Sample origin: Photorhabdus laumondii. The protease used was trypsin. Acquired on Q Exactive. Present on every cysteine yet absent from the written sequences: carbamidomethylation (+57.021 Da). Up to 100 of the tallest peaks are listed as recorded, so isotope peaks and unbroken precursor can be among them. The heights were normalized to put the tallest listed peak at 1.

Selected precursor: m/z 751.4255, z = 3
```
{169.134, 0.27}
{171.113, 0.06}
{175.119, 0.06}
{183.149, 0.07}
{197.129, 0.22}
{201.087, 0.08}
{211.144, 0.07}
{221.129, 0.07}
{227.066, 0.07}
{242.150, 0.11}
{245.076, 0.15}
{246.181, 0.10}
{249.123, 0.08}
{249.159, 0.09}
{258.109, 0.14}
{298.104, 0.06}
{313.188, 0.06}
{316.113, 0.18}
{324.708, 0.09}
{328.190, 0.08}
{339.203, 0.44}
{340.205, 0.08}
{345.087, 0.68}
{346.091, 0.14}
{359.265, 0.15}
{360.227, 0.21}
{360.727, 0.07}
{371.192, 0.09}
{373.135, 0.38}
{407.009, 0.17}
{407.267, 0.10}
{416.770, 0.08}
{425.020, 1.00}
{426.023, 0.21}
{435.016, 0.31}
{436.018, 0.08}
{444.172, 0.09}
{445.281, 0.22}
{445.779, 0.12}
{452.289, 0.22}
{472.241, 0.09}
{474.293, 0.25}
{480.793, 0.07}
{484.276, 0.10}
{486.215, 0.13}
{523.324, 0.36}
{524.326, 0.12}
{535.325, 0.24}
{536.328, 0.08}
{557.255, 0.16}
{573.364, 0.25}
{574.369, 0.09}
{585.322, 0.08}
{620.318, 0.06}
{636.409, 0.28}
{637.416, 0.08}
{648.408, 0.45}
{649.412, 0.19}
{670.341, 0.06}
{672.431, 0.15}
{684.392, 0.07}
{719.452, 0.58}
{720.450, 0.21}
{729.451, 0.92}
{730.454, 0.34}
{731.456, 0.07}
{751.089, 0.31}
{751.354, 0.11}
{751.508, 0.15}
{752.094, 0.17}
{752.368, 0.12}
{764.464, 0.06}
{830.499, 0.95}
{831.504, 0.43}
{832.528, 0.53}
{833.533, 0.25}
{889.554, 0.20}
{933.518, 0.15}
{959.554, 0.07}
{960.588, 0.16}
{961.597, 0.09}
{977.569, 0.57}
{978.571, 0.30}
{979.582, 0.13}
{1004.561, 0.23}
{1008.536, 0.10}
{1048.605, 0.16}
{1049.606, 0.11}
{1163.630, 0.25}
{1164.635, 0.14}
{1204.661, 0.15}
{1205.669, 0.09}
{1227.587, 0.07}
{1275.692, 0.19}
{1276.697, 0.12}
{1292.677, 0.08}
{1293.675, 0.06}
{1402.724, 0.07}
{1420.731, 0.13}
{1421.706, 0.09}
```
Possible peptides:
1. PVPLQLAIGAEDAFTGVVDLVK, very strong, 99%
Modified residues: none
Molecular formula: C104H170N24O31
Explained intensity: 69%
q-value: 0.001
Protein: Elongation factor G (fusA, Q7N9B2)
Residues: 166-187
Taxon: Photorhabdus laumondii
Peaks accounted for:
- y8, 830.50
- y7, 729.45
- b7, 719.45
- y9, 977.57
- b8, 832.53
- b6, 648.41
- internal PLQ, 339.20
- y8 13C, 831.50
- internal GAED, 373.14
- internal PLQLA, 523.32
- y7 13C, 730.45
- y9 13C, 978.57
- internal PLQLAI, 636.41
- a2, 169.13
- y5, 573.36
- y11, 1163.63
- y4, 474.29
- b8 13C, 833.53
- b5, 535.33
- internal PLQL, 452.29
- b2, 197.13
- b7 13C, 720.45
- b9, 889.55
- b13, 1275.69
- b6 13C, 649.41
- internal AED, 316.11
- b10, 960.59
- y10, 1048.61
- internal ED, 245.08
- b12, 1204.66
- y6, 672.43
- y3, 359.27
- internal GAE, 258.11
- y11 13C, 1164.64
- y14, 1420.73
- y9 13C2, 979.58
- b13 13C, 1276.70
- internal PLQLA 13C, 524.33
- y10 13C, 1049.61
- internal LQ, 242.15
- y2, 246.18
- b4, 407.27
- b12 13C, 1205.67
- internal IGAE, 371.19
- b10 13C, 961.60
- y5 13C, 574.37
- internal PLQLAI 13C, 637.42
- y12, 1292.68
- internal PLQ 13C, 340.21
- internal FT, 249.12
- b5 13C, 536.33
- internal VDL, 328.19
- internal AE, 201.09
- y9-18, 959.55
- internal ED-18, 227.07
- internal PL, 211.14
- internal FT-28, 221.13
- internal PL-28, 183.15
- y7 13C2, 731.46
- y14-18, 1402.72
- internal AED-18, 298.10
- internal QLA, 313.19
- internal IG, 171.11
- y12 13C, 1293.68